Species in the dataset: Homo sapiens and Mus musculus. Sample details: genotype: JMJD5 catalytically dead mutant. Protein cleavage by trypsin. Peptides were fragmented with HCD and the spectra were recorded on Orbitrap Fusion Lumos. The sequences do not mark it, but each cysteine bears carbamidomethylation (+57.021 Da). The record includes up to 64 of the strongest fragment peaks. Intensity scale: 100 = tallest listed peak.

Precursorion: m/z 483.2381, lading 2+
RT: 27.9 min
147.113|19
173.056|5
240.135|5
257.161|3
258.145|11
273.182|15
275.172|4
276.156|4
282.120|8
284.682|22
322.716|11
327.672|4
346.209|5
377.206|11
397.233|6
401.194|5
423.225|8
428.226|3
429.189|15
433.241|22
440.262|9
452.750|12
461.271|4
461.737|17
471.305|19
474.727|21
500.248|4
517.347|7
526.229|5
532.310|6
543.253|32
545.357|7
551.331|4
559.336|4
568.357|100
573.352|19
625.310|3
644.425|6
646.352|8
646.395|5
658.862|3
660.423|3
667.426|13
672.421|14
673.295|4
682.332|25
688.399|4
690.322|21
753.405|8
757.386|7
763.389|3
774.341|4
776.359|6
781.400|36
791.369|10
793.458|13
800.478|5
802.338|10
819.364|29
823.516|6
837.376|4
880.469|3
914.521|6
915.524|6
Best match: [Carbamyl]-LRDDFEK (good)
Modified residues: carbamylation on the N-terminus | Molecular formula: C41H64N12O15 | Monoisotopic mass: 964.4614 Da | Share of listed intensity explained: 24% | Bonds covered: 4 of 6 | Neutral mass: 964.462 Da | Order taken from the database: L1-D3
What each peak is: {"b4": 543.25, "b6": 819.36, "b5": 690.32, "precursor-17^2": 474.73, "y1": 147.11, "y2-18": 258.15, "b6-17": 802.34, "y6-18": 791.37, "y3": 423.23, "b4-17": 526.23, "b5-17": 673.30, "y2": 276.16, "b3": 428.23}